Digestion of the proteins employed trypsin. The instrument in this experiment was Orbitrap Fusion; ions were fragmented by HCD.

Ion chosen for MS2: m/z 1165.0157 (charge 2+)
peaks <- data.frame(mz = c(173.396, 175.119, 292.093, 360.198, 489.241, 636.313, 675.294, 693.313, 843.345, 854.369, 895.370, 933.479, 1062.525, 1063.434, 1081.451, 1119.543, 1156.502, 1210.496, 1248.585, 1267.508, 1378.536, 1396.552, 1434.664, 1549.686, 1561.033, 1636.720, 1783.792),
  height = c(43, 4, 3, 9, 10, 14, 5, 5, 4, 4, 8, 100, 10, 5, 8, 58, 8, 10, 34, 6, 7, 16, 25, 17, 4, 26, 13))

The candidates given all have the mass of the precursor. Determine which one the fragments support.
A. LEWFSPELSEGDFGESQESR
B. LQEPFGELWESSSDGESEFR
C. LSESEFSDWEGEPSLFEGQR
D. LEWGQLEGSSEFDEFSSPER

Option C, LSESEFSDWEGEPSLFEGQR. Matched b and y ion counts: 1 for A, 1 for B, 18 for C and 1 for D.

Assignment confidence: 99%
Annotated peaks:
- y1, 175.119
- y3, 360.198
- y4, 489.241
- y5, 636.313
- y8, 933.479
- y9, 1062.525
- y10, 1119.543
- y11, 1248.585
- y12, 1434.664
- y13, 1549.686
- y14, 1636.720
- y15, 1783.792
- b6, 693.313
- b8, 895.370
- b9, 1081.451
- b10, 1210.496
- b11, 1267.508
- b12, 1396.552
- b6-18, 675.294
- b9-18, 1063.434
- b12-18, 1378.536
- precursor-17^2+, 1156.502